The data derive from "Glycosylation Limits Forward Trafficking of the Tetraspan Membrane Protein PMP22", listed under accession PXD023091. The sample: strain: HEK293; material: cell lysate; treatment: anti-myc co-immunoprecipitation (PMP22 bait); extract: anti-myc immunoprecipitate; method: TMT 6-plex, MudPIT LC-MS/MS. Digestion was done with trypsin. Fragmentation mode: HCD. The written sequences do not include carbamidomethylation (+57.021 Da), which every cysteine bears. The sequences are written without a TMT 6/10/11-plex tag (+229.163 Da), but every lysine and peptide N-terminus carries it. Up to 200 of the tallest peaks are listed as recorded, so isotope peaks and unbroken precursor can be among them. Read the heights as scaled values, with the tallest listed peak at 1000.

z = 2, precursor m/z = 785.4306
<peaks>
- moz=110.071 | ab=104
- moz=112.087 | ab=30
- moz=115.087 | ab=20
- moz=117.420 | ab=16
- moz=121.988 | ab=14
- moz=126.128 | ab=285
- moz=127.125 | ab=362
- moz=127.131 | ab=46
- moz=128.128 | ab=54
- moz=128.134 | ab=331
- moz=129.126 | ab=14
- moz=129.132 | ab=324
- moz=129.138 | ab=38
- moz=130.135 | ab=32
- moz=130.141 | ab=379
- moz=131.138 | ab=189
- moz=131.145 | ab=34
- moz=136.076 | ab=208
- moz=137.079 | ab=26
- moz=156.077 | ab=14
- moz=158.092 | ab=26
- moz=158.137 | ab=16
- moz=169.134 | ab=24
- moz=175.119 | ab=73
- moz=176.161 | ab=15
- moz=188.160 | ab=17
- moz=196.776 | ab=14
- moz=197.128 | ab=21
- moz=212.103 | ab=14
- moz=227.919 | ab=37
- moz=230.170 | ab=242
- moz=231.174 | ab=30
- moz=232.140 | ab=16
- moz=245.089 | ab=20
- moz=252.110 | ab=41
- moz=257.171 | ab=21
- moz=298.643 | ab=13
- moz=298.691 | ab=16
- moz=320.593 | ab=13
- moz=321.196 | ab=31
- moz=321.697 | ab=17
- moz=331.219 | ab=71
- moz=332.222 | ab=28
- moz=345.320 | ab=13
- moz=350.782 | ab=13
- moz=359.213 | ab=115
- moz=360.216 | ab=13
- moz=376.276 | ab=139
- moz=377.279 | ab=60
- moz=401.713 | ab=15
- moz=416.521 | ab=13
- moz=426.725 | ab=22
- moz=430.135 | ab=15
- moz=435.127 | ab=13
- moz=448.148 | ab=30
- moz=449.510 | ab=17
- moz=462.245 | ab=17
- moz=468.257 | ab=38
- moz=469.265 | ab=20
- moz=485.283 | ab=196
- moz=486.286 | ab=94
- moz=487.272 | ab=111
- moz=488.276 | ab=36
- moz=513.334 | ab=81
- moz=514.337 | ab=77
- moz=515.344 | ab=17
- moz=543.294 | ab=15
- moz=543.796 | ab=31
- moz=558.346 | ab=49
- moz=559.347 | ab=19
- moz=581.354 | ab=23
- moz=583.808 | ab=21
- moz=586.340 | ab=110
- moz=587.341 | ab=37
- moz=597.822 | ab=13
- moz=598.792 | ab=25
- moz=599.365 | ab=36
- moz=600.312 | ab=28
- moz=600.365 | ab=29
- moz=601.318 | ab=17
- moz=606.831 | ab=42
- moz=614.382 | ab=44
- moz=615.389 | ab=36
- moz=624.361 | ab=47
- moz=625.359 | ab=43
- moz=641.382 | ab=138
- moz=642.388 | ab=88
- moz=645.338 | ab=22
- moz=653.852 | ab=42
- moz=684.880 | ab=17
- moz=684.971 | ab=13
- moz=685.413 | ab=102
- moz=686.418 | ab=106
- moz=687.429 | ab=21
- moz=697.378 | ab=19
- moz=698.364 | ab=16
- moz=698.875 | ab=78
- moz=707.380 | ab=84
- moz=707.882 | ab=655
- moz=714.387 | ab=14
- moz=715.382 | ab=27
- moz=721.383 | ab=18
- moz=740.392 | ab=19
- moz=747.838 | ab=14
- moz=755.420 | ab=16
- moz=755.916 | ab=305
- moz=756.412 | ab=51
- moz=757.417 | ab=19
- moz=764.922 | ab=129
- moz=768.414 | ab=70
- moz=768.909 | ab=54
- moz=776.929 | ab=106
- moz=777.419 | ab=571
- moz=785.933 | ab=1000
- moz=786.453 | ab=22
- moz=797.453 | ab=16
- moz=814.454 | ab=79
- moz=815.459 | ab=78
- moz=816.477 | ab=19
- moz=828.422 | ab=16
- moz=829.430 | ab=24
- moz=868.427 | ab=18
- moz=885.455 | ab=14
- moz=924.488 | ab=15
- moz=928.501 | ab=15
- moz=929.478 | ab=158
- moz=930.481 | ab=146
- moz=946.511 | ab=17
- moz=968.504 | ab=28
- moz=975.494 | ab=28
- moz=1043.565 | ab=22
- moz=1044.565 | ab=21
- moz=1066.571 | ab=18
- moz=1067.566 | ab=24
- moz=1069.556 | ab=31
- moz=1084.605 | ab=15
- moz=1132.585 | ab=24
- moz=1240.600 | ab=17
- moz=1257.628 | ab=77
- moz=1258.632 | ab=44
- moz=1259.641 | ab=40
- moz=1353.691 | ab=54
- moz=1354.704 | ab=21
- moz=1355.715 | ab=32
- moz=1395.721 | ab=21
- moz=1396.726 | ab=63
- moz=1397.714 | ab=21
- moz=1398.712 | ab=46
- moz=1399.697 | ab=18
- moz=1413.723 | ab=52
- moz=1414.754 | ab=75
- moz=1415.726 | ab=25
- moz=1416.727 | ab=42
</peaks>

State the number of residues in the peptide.
It has 12 residues.

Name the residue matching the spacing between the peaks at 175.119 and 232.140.
A gap of 57.021 fits glycine (G), residue mass 57.021.

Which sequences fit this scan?
EQVVEDRPVGGR
Estimated probability: 99%

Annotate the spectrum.
imm(R-NH3) 112.087
reporter ion 126.128
reporter ion 127.125
reporter ion 127.131
reporter ion 128.128
reporter ion 128.134
reporter ion 129.126
reporter ion 129.132
reporter ion 129.138
reporter ion 130.135
reporter ion 130.141
reporter ion 131.138
reporter ion 131.145
y1-NH3 158.092
y1 175.119
cleaved tag 230.170
cleaved tag isotope 231.174
y2 232.140
y6++ 321.196
y6++ isotope 321.697
a1 331.219
a1 isotope 332.222
b1 359.213
b1 isotope 360.216
y5-NH3 468.257
y5 485.283
y5 isotope 486.286
b2 487.272
b2 isotope 488.276
b7++ 543.294
a3 558.346
a3 isotope 559.347
b3 586.340
b3 isotope 587.341
y6-NH3 624.361
y6 641.382
y6 isotope 642.388
b4 685.413
a5 786.453
b5 814.454
b5 isotope 815.459
y8-NH3 868.427
y8 885.455
b6 929.478
b6 isotope 930.481
y10-NH3 1066.571
b7-H2O 1067.566

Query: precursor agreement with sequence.
m/z (calc) = 785.4310; error = -0.5 ppm.

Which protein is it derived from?
Golgi membrane protein 1 (GOLM1, Q8NBJ4), residues 277 to 288.

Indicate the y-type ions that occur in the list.
y1, y2, y5, y6 and y8.

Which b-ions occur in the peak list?
b1, b2, b3, b4, b5, b6 and b7.